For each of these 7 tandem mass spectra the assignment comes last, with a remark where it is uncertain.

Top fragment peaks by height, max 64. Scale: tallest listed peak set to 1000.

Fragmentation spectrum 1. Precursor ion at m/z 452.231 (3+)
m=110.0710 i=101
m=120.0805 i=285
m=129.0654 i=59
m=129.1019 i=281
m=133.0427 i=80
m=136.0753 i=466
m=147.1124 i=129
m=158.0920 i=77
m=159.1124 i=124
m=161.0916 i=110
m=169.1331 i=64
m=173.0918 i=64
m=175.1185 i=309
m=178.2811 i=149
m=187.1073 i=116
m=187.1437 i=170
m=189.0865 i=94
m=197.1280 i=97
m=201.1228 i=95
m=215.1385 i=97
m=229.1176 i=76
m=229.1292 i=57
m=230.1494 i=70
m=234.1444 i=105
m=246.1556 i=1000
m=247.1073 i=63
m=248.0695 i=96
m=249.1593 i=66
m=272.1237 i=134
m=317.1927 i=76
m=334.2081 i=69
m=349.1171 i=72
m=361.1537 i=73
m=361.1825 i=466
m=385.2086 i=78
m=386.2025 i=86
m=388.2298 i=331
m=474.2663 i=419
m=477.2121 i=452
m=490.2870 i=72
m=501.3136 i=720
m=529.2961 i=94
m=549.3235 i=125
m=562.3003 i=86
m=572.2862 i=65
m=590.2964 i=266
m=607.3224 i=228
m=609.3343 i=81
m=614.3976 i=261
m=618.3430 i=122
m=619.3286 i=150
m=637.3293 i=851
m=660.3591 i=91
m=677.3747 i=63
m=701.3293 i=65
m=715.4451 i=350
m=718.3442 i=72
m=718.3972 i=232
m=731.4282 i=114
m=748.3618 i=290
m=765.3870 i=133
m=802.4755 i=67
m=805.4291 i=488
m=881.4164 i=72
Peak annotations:
imm. C(cam)	133.0427
imm. Y	136.0753
y1-NH3	158.0920
TS-CO internal	161.0916
y1	175.1185
TS internal	189.0865
LD-CO internal	201.1228
LD internal	229.1176
y2-NH3	229.1292
b2	230.1494
y2	246.1556
SC(cam) internal	248.0695
TSC(cam) internal	349.1171
SC(cam)L internal	361.1537
y3	361.1825
y4	474.2663
b4	477.2121
a5	562.3003
b5-H2O	572.2862
b5	590.2964
y5	637.3293
b6-NH3	701.3293
y6-NH3	748.3618
y6	765.3870
b7	881.4164
Top hit: KTSC(cam)LQYLDAR - 0.99
Protein: Protein phosphatase 1 regulatory subunit 37 (PPP1R37, O75864)

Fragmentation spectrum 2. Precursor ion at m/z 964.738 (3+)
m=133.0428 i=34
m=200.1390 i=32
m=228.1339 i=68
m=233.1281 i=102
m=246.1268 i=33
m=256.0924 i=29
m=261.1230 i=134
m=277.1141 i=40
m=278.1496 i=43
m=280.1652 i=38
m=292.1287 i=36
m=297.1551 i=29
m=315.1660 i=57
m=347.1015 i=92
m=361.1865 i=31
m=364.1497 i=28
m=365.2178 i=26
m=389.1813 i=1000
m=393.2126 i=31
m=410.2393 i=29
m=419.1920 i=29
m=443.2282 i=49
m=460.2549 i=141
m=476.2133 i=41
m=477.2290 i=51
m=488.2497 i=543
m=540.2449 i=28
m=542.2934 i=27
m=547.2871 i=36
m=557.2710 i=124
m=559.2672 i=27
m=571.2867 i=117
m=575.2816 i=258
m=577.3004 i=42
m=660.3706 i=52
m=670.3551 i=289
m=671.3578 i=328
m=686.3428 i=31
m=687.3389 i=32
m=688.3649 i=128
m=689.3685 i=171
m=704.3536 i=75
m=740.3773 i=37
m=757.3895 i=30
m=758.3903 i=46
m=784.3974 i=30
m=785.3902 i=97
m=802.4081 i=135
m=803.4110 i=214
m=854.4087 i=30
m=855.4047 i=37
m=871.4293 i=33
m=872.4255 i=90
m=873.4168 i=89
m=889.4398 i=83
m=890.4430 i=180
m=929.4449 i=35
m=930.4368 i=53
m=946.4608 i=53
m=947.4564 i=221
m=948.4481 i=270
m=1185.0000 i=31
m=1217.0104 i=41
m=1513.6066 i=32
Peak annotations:
imm. C(cam)	133.0428
b3	347.1015
y19++	1217.0104
y12	1513.6066
Top hit: ADC(cam)ISEFIEWQYNDNNTSHC(cam)FNK - 0.60

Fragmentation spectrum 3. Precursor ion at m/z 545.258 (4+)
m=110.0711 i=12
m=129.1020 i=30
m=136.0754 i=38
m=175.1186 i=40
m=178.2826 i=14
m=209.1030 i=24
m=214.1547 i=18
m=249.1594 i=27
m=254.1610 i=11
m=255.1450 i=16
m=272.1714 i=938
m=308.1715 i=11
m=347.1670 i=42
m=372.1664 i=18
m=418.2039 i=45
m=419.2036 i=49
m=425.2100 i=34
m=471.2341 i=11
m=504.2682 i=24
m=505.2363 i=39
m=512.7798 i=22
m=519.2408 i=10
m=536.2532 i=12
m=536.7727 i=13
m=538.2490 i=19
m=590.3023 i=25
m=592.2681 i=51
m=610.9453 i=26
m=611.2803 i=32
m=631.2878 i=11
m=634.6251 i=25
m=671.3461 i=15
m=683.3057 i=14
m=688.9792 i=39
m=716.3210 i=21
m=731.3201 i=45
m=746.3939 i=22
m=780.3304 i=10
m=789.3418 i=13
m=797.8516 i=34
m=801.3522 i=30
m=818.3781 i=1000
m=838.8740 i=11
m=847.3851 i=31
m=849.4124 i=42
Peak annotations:
imm. H	110.0711
y1-H2O	129.1020
imm. Y	136.0754
a2	249.1594
y4	519.2408
y9++	538.2490
y16+++	610.9453
y16+++ 13C	611.2803
y17+++	634.6251
y18+++	688.9792
y13++	716.3210
y6	731.3201
y14-NH3++	789.3418
y14++	797.8516
y15-NH3++	838.8740
y15++	847.3851
Top hit: LYAHVYGNGQSEKPDENEK - 0.90
Protein: Tetratricopeptide repeat protein 27 (TTC27, Q6P3X3)

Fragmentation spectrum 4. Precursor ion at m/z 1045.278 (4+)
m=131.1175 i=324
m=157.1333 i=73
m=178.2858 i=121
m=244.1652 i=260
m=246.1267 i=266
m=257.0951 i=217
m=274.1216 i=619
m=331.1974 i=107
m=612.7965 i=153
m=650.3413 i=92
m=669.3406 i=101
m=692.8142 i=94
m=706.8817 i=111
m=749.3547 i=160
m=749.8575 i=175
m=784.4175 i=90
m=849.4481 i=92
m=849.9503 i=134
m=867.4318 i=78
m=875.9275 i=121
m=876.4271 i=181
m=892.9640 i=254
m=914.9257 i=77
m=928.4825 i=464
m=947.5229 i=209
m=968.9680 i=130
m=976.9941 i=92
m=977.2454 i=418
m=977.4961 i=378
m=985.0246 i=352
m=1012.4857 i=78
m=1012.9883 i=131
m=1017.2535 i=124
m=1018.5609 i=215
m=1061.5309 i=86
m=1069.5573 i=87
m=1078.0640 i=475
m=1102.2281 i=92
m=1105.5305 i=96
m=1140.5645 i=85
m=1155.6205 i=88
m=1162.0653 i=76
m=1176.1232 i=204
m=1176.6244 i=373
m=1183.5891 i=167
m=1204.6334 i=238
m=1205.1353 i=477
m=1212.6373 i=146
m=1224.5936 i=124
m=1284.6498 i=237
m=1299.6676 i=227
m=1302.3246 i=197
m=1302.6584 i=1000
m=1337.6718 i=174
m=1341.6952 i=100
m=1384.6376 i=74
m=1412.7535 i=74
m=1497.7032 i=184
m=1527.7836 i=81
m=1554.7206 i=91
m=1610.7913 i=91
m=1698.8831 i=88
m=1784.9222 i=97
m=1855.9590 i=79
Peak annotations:
y2	244.1652
a2	246.1267
b2	274.1216
y3	331.1974
y13++	650.3413
b11++	692.8142
y14++	706.8817
b12++	749.3547
b12++ 13C	749.8575
y23+++	784.4175
y17++	849.4481
y17++ 13C	849.9503
y18++	892.9640
y19++	928.4825
y9	947.5229
y36++++	976.9941
y20++	985.0246
b17++	1012.4857
b17++ 13C	1012.9883
y10	1018.5609
y21-NH3++	1069.5573
y21++	1078.0640
b18++	1105.5305
y11	1155.6205
b19++	1162.0653
y23++	1176.1232
y23++ 13C	1176.6244
y24++	1204.6334
y24++ 13C	1205.1353
y12	1212.6373
y25++	1284.6498
y13	1299.6676
y36+++	1302.3246
y14	1412.7535
b12	1497.7032
y15	1527.7836
b13	1610.7913
y18	1784.9222
y19	1855.9590
Top hit: LC(cam)PFLEDHKEDILC(cam)GPVWLASGLDLSGHAGMLTLTSPK - 0.99
Protein: Dual E2 ubiquitin-conjugating enzyme/E3 ubiquitin-protein ligase BIRC6 (BIRC6, Q9NR09)

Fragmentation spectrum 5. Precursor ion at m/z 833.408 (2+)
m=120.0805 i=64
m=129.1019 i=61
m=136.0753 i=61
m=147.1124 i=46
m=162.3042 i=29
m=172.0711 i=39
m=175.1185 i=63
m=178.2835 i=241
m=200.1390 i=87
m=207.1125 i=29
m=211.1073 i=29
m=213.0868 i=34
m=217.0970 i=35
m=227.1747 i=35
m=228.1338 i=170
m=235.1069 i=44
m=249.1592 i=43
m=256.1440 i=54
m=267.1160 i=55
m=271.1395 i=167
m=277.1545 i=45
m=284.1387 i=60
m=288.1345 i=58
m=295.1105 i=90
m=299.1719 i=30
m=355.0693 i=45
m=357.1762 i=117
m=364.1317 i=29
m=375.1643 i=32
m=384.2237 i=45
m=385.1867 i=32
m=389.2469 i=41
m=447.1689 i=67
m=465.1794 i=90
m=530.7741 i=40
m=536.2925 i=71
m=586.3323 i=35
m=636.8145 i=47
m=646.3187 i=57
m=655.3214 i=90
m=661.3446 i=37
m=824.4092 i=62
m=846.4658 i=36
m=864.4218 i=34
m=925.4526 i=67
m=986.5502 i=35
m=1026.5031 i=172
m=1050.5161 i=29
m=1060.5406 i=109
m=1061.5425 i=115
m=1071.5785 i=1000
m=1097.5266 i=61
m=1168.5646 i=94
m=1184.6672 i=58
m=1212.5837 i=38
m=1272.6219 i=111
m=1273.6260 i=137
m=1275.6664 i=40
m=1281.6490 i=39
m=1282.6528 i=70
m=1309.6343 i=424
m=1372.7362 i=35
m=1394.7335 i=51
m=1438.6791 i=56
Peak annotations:
imm. Y	136.0753
y1	175.1185
a2	200.1390
b2-NH3	211.1073
b2	228.1338
b3	357.1762
PWT internal	385.1867
y10-H2O++	646.3187
y10++	655.3214
y5	661.3446
y6	824.4092
y7	925.4526
y8	1026.5031
y9	1212.5837
y10	1309.6343
y11	1438.6791
Top hit: NLEPWTTYC(cam)VQVR - 0.99
Protein: Interleukin-10 receptor subunit beta (IL10RB, Q08334)

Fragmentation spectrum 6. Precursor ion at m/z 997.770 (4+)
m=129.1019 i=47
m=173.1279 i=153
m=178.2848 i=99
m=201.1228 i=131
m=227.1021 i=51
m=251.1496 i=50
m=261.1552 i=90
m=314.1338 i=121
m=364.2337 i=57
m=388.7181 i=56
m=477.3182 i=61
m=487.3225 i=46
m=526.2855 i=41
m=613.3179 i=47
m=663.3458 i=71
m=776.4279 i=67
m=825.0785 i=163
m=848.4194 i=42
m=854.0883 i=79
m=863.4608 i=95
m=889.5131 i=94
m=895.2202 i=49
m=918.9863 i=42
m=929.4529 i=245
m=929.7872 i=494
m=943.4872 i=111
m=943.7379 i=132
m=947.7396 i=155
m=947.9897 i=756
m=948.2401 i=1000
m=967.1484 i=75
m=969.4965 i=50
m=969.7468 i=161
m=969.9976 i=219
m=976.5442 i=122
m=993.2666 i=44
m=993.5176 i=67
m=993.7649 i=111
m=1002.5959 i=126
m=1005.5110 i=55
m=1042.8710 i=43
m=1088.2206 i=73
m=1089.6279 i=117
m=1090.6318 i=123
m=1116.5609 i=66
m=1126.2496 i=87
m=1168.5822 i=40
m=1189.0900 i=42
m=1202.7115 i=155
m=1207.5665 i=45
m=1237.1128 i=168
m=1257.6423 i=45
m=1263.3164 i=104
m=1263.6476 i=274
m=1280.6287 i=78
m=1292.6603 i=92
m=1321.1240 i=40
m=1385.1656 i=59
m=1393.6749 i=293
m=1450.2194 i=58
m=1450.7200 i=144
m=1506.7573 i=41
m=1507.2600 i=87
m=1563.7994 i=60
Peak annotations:
y1-H2O	129.1019
a2	173.1279
b2	201.1228
y2	261.1552
PDT internal	314.1338
LHL internal	364.2337
LHLI internal	477.3182
y4	487.3225
PDTVL internal	526.2855
b6	613.3179
PDTVLH internal	663.3458
y21+++	825.0785
y22+++	854.0883
b8	863.4608
y15++	918.9863
y24+++	929.4529
y24+++ 13C	929.7872
y33++++	947.7396
y25+++	967.1484
y34++++	969.4965
y34++++ 13C	969.7468
y34++++ 13C2	969.9976
b9	976.5442
prec-H2O++++	993.2666
prec-NH3++++	993.5176
prec-NH3++++ 13C	993.7649
y28+++	1088.2206
b10	1089.6279
b10 13C	1090.6318
y18++	1116.5609
b11	1202.7115
y21++	1237.1128
y33+++	1263.3164
y33+++ 13C	1263.6476
y22++	1280.6287
y24-NH3++	1385.1656
y24++	1393.6749
y25++	1450.2194
y25++ 13C	1450.7200
y26++	1506.7573
y26++ 13C	1507.2600
Top hit: ISPDTVLHLILPESPGSHEESREYSLEEVKELLNK - 0.90
Protein: E3 ubiquitin-protein ligase RNF213 (RNF213, Q63HN8)

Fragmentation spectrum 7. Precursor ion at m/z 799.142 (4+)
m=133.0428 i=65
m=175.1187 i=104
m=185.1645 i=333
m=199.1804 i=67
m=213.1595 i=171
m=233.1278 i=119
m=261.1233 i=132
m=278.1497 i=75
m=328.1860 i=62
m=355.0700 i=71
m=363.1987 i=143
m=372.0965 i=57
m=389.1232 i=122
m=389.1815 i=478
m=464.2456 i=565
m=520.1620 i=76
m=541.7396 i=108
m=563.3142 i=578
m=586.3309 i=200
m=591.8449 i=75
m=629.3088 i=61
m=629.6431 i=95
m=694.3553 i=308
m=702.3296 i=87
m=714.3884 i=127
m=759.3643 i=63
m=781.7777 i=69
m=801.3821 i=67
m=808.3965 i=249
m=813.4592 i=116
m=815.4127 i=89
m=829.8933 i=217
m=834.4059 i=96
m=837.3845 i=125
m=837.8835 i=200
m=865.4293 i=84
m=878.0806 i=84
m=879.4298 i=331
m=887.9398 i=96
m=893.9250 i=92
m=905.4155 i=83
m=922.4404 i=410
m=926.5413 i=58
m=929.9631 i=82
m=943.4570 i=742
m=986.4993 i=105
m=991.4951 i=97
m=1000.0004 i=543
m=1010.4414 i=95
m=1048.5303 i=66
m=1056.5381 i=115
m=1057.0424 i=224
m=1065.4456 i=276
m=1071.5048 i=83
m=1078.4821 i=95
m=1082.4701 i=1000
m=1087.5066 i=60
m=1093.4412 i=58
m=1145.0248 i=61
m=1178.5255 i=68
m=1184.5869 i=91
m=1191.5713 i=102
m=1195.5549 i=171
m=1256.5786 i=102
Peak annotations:
imm. C(cam)	133.0428
y1	175.1187
a2	185.1645
b2	213.1595
b3	328.1860
y3	363.1987
C(cam)NN internal	389.1232
y4	464.2456
C(cam)NNM internal	520.1620
y9++	541.7396
y5	563.3142
b18+++	629.3088
b18+++ 13C	629.6431
y6	694.3553
b7	702.3296
b15++	801.3821
y7	808.3965
b8	815.4127
b16++	829.8933
b17++	879.4298
y8-NH3	905.4155
y8	922.4404
b18++	943.4570
b19-NH3++	991.4951
b19++	1000.0004
b20++	1056.5381
b20++ 13C	1057.0424
y9-NH3	1065.4456
y9	1082.4701
y10-NH3	1178.5255
y10	1195.5549
Top hit: VLDTSDALKAFHDMGGVQLIC(cam)NNMVTSTR - 0.99
Protein: Dual E2 ubiquitin-conjugating enzyme/E3 ubiquitin-protein ligase BIRC6 (BIRC6, Q9NR09)

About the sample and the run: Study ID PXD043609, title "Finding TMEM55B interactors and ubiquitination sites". The sample is from Homo sapiens. Proteolytic enzyme: trypsin. Instrument and fragmentation method: Orbitrap Fusion Lumos, HCD.